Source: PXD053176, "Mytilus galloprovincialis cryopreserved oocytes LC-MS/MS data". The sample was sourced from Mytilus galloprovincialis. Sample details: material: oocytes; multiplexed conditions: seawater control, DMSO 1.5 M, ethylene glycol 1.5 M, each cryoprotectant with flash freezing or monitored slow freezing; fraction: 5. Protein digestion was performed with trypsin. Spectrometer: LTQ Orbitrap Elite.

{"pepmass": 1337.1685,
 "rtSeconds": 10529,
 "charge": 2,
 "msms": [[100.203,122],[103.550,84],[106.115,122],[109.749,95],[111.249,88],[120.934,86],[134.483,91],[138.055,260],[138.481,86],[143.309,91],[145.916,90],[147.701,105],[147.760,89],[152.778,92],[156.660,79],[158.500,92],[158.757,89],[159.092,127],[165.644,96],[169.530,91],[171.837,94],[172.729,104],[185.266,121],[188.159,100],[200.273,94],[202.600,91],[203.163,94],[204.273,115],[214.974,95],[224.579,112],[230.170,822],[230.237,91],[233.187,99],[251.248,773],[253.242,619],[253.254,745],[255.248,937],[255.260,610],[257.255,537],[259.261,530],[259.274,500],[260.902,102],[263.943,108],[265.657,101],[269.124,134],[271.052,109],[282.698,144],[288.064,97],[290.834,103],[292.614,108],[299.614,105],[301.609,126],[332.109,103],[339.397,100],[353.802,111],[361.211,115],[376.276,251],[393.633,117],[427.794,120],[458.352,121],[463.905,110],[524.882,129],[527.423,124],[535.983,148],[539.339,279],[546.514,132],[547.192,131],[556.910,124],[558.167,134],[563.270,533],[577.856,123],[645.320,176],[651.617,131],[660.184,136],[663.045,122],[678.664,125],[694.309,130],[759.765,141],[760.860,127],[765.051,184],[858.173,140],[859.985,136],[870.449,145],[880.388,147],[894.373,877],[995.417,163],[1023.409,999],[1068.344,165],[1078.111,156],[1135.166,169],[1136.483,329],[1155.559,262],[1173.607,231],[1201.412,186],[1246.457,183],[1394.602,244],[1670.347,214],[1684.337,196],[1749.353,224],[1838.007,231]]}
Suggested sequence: [TMT6plex]-MSDESDEIWAGVGFGPNIYK[TMT6plex]
Probability: 0.90
PTMs: a TMT 6/10/11-plex tag on the N-terminus and a TMT 6/10/11-plex tag on K20
Elemental formula: C115[13C]8H183N25[15N]2O37S
Monoisotopic mass: 2672.3198 Da
Explained intensity: 21%
Backbone bonds with an ion: 6 of 19
Protein: Dyp-type peroxidase C-terminal domain-containing protein (MGAL_10B038734, A0A8B6GYJ9)
Precursor neutral mass: 2672.322 Da
Marked peaks: Imm-W = 159.092 | whole tag = 230.170 | b1 = 361.211 | y1 = 376.276 | y2 = 539.339 | b3 = 563.270 | b6 = 894.373 | a7 = 995.417 | b7 = 1023.409